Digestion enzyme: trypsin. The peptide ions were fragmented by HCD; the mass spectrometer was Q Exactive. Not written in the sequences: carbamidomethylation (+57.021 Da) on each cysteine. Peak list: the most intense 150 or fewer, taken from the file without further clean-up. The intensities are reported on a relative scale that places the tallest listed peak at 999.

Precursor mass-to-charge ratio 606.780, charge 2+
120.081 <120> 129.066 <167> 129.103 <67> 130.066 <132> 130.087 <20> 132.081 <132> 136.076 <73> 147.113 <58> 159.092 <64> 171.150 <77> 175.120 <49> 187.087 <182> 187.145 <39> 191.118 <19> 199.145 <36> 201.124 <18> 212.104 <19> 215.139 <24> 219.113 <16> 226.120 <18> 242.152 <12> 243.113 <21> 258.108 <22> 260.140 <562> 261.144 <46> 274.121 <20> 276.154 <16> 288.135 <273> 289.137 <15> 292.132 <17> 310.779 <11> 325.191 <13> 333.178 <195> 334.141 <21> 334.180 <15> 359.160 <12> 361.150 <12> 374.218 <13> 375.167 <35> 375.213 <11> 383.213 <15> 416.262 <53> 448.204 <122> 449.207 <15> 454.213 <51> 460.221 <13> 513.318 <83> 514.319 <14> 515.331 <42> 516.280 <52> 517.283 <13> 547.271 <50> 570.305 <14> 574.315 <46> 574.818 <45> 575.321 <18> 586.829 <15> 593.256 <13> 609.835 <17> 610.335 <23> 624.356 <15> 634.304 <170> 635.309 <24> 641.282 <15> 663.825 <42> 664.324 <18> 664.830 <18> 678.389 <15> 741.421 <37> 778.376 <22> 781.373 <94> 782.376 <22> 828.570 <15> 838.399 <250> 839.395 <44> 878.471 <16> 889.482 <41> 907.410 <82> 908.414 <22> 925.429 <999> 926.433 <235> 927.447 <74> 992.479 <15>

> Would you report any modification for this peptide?
Modifications to report: none.

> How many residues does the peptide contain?
11 residues.

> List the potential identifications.
1. TWSGFSVDGEK - very strong

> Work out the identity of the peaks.
120.081 is immonium F, 129.103 is y_1-H2O, 130.087 is y_1-NH3, 147.113 is y_1, 159.092 is immonium W, 260.140 is a_2, 261.144 is a_2 isotope, 274.121 is int. WS, 276.154 is y_2, 288.135 is b_2, 289.137 is b_2 isotope, 292.132 is int. SGF, 333.178 is y_3, 334.180 is y_3 isotope, 359.160 is int. SVDG, 375.167 is b_3, 448.204 is y_4, 449.207 is int. FSVD, 454.213 is y_9-H2O²⁺, 547.271 is y_5, 634.304 is y_6, 635.309 is y_6 isotope, 781.373 is y_7, 782.376 is y_7 isotope, 838.399 is y_8, 839.395 is y_8 isotope, 907.410 is y_9-H2O, 908.414 is y_9-H2O isotope, 925.429 is y_9, 926.433 is y_9 isotope